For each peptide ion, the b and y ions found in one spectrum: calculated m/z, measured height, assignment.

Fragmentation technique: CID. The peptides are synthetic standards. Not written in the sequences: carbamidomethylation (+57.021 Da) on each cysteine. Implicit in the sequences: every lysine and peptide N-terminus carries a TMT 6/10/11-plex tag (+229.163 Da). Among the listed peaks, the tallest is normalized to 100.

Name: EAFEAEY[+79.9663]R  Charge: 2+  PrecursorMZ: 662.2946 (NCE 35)
```text
359.2128   18.01 [b1]
418.1486   91.99 [y2]
430.2499   15.00 [b2]
547.1912   3.00 [y3]
577.3184   18.01 [b3]
618.2283   40.99 [y4]
706.3609   43.99 [b4]
747.2709   2.00 [y5]
777.3980   18.99 [b5]
894.3394   16.00 [y6]
906.4406   100.00 [b6]
965.3765   24.00 [y7]
1149.4703   13.00 [b7]
```

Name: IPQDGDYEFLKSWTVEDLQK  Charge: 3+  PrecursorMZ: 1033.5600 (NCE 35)
```text
343.2543   13.00 [b1]
376.2757   6.00 [y1]
504.3343   4.00 [y2]
568.3656   1.00 [b3]
617.4184   22.00 [y3]
683.3926   21.00 [b4]
732.4453   8.00 [y4]
846.4902   6.00 [y10^2]
855.4410   11.00 [b6]
861.4879   8.00 [y5]
882.9822   13.00 [b11^2]
903.0323   4.00 [y11^2]
926.4983   6.00 [b12^2]
960.5563   7.00 [y6]
976.5665   11.00 [y12^2]
1018.5043   2.00 [b7]
1019.5380   2.00 [b13^2]
1041.0878   1.00 [y13^2]
1061.6040   12.00 [y7]
1070.0618   6.00 [b14^2]
1119.5959   4.00 [b15^2]
1122.6195   28.00 [y14^2]
1147.5469   3.00 [b8]
1184.1173   2.00 [b16^2]
1208.6437   50.98 [y16^2]
1241.6307   25.00 [b17^2]
1247.6833   5.00 [y8]
1266.1571   6.00 [y17^2]
1294.6154   2.00 [b9]
1298.1727   4.00 [b18^2]
1334.7153   10.00 [y9]
1362.2020   5.00 [b19^2]
1378.7128   100.00 [y19^2]
1407.6993   1.00 [b10]
1691.9733   2.00 [y10]
```

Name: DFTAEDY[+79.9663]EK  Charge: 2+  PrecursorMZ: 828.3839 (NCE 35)
```text
345.1971   85.01 [b1]
376.2757   30.00 [y1]
492.2656   27.00 [b2]
505.3183   6.00 [y2]
593.3132   32.01 [b3]
664.3503   26.00 [b4]
748.3480   97.02 [y3]
793.3929   37.99 [b5]
863.3749   42.99 [y4]
908.4199   100.00 [b6]
992.4175   3.00 [y5]
1063.4546   38.99 [y6]
1151.4496   5.00 [b7]
1164.5023   31.01 [y7]
1280.4922   22.00 [b8]
1311.5707   77.00 [y8]
```